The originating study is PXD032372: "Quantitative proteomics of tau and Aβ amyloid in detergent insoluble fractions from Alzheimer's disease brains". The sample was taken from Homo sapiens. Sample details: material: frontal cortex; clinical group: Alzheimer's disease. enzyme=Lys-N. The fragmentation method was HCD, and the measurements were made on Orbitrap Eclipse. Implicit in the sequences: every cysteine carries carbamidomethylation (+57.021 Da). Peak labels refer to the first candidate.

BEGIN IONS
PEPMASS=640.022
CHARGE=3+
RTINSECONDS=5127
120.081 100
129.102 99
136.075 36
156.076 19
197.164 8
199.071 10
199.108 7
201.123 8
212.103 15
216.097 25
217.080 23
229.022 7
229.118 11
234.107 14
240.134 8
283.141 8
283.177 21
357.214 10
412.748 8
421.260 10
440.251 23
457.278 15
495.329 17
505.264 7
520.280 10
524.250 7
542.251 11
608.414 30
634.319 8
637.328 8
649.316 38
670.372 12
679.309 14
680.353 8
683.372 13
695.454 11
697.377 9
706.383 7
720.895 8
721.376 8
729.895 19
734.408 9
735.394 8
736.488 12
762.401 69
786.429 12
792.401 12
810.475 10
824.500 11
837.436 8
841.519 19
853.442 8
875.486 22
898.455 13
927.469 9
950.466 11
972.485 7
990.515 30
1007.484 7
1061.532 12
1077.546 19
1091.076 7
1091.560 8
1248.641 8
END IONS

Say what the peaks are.
234.107 -> y2 +QS; 841.519 -> y8; 421.260 -> y8(2+); 357.214 -> b3 +KEV; 520.280 -> b4 +Y; 649.316 -> b5 +E; 762.401 -> b6 +L; 875.486 -> b7 +L; 990.515 -> b8 +D; 1077.546 -> b9 +S; 680.353 -> b12(2+) +PGK; 729.895 -> b13(2+) +V; 786.429 -> b14(2+) +L; 216.097 -> y2-H2O; 217.080 -> y2-NH3; 824.500 -> y8-NH3; 412.748 -> y8-NH3(2+); 240.134 -> b2-H2O; 972.485 -> b8-H2O; 720.895 -> b13-H2O(2+); 721.376 -> b13-NH3(2+); 734.408 -> a6; 283.177 -> int. PGK; 495.329 -> int. PGKVL; 505.264 -> int. VYEL; 608.414 -> int. PGKVLL; 136.075 -> Imm-Y

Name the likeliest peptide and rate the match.
1) KEVYELLDSPGKVLLQS, 0.99

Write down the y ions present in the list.
y2 and y8.

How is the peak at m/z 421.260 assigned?
Peak m/z 421.260 -> y8(2+): the last 8 residues (PGKVLLQS), charge 2+.